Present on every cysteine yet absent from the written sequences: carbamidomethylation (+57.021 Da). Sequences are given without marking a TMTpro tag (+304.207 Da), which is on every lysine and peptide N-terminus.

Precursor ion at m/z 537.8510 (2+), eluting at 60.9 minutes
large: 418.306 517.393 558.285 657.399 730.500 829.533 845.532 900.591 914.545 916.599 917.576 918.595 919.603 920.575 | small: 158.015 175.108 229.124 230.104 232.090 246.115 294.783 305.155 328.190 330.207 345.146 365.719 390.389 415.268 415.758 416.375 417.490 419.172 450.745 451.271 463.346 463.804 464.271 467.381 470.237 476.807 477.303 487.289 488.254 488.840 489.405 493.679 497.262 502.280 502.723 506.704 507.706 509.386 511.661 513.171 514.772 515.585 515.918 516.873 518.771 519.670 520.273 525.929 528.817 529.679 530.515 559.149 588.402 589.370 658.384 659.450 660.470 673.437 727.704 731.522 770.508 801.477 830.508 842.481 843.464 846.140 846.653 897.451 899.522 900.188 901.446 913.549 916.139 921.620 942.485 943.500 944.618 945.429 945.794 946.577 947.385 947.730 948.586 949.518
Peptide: LVAAAVAR
Est. probability: 80%
Next best: IVAAAVAR (15%)
The sequence fits with Ile and with Leu.
Identified fragments for the first candidate: 487.289 is y5 | 657.399 is y7 +VA | 418.306 is b1 +L | 588.402 is b3 +VA | 659.450 is b4 +A | 730.500 is b5 +A | 829.533 is b6 +V | 900.591 is b7 +A | 229.124 is y2-NH3 | 328.190 is y3-NH3

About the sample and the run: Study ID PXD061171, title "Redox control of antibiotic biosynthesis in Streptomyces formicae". The analysed material came from Streptomyces formicae. Sample conditions: material: whole-cell biomass; medium: SFM agar; time: 5 days growth. Proteolytic enzyme: trypsin. Peptides were fragmented with CID and the spectra were recorded on Orbitrap Eclipse.